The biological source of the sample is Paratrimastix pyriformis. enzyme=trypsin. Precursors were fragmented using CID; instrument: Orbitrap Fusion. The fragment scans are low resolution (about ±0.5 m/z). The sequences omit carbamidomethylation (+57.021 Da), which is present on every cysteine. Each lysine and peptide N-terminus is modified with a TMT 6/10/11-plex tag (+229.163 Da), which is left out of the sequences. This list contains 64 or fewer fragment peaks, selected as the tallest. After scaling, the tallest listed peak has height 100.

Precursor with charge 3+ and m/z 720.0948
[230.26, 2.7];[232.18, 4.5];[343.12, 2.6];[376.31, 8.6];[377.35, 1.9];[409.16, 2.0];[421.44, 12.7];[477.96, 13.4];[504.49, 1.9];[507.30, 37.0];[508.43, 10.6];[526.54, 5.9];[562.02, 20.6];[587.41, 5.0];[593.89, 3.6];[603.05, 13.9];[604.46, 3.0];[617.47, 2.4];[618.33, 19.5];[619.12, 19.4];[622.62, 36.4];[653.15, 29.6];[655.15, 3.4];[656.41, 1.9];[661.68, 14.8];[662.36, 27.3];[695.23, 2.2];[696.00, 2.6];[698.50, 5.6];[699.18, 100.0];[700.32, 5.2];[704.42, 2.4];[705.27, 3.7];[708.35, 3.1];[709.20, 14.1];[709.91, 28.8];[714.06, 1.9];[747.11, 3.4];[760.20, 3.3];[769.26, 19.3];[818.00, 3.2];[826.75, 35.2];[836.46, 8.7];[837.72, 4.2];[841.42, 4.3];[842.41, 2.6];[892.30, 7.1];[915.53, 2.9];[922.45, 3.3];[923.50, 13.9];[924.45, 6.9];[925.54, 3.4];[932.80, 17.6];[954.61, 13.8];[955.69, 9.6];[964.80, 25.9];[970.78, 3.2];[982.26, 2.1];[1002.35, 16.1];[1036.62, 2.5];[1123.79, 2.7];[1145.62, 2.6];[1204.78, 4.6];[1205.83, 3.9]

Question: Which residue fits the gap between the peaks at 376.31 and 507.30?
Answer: Subtraction gives 130.99, which matches the residue mass of methionine (M) (131.04).

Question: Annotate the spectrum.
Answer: 376.31 y1 +K, 507.30 y2 +M, 836.46 y5 +ITD, 923.50 y6 +S, 1036.62 y7 +L, 1204.78 y9 +PA, 603.05 y9^2, 841.42 b5, 421.44 b5^2, 954.61 b6 +I, 477.96 b6^2, 526.54 b7^2 +P, 562.02 b8^2 +A, 618.33 b9^2 +L, 662.36 b10^2 +S, 769.26 b12^2 +IT, 826.75 b13^2 +D, 593.89 y9-H2O^2, 653.15 b10-H2O^2, 709.91 b11-NH3^2 or b11-H2O^2, 377.35 y1 isotope, 508.43 y2 isotope, 842.41 b5 isotope, 924.45 y6 isotope, 955.69 b6 isotope, 1205.83 y9 isotope

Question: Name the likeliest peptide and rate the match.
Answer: RINVEIPALSITDMK
Conf.: 99%

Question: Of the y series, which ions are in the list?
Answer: y1, y2, y5, y6, y7 and y9.

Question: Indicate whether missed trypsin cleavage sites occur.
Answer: The peptide has 1, after R1.